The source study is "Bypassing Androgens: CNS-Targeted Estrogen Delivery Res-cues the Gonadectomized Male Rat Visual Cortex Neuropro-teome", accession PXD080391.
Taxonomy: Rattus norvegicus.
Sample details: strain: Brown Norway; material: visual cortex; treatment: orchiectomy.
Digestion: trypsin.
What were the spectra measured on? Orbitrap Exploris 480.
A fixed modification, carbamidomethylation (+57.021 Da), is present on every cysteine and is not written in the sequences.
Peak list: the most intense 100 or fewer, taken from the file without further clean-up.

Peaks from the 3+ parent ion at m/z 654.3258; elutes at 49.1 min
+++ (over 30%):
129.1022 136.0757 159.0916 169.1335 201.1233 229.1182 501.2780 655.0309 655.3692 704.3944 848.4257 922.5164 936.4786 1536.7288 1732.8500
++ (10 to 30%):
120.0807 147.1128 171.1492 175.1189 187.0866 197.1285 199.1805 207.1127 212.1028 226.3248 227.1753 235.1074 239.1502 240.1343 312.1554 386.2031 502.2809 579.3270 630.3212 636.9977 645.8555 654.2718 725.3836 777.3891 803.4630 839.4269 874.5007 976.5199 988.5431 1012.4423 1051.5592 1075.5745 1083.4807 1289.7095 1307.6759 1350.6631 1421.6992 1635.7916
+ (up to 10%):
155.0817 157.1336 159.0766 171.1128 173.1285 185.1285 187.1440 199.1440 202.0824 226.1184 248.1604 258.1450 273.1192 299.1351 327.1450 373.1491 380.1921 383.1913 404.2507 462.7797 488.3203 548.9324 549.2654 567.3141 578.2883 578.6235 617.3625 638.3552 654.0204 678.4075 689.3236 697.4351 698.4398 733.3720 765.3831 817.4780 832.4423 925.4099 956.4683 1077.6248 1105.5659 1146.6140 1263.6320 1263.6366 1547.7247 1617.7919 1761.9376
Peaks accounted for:
m/z 175.1189: y(1)
m/z 501.2780: y(5)
m/z 630.3212: y(6)
m/z 777.3891: y(7)
m/z 848.4257: y(8)
m/z 976.5199: y(9)
m/z 1105.5659: y(10)
m/z 1263.6320: y(12)
m/z 1350.6631: y(13)
m/z 1421.6992: y(14)
m/z 1536.7288: y(15)
m/z 1635.7916: y(16)
m/z 1732.8500: y(17)
m/z 578.2883: y(17)+++
m/z 229.1182: b(2)
m/z 380.1921: y(7)-H2O++
m/z 1617.7919: y(16)-H2O
m/z 201.1233: a(2)
m/z 312.1554: PVD internal
m/z 383.1913: PVDA internal
m/z 120.0807: immonium F
m/z 502.2809: y(5) isotope
m/z 578.6235: y(17)+++ isotope
Peptide candidates:
* VEPVDASGTEKAFEPATGR (confidence 99%)
Molecular formula: C84H133N23O31; Calculated monoisotopic mass: 1959.9538 Da; Mass error: +0.9 ppm; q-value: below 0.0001; Taxon: Rattus norvegicus; Precursor neutral mass: 1959.956 Da; Residues whose order the peaks leave open: V1-E2, G8-T9, P15-G18